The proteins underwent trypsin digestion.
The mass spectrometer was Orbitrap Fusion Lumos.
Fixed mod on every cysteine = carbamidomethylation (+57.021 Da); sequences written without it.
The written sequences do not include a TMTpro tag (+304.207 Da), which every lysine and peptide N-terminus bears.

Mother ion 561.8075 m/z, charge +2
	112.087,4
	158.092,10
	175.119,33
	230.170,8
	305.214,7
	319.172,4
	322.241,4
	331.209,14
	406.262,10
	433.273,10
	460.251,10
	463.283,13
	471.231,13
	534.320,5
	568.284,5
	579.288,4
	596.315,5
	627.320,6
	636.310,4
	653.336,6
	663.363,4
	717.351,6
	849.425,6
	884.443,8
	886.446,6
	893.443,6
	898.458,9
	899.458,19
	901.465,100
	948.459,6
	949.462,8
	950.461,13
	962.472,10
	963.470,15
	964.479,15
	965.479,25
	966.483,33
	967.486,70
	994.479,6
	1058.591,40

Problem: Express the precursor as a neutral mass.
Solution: 1121.600 Da [(m/z − 1.00728) × 2].

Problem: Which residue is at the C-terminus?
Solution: R (arginine).

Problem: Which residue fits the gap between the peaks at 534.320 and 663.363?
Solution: The separation is 129.043, consistent with glutamate (E) at residue mass 129.043.

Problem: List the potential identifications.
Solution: {"QTEEGVR": "very strong"}

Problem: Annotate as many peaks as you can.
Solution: {"175.12": "y1", "331.21": "y3", "460.25": "y4", "433.27": "b1", "158.09": "y1-NH3", "305.21": "tag ion", "849.43": "b5", "534.32": "b2", "112.09": "immonium R-NH3", "663.36": "b3"}

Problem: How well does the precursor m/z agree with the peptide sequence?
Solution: By calculation the m/z is 561.8073, which means an error of +0.3 ppm.

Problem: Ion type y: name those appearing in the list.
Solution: y1, y3 and y4.

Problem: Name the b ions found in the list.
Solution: b1, b2, b3 and b5.

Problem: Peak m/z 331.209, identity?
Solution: m/z: 331.209 | Ion: y3 | Description: the last 3 residues (GVR), charge 1+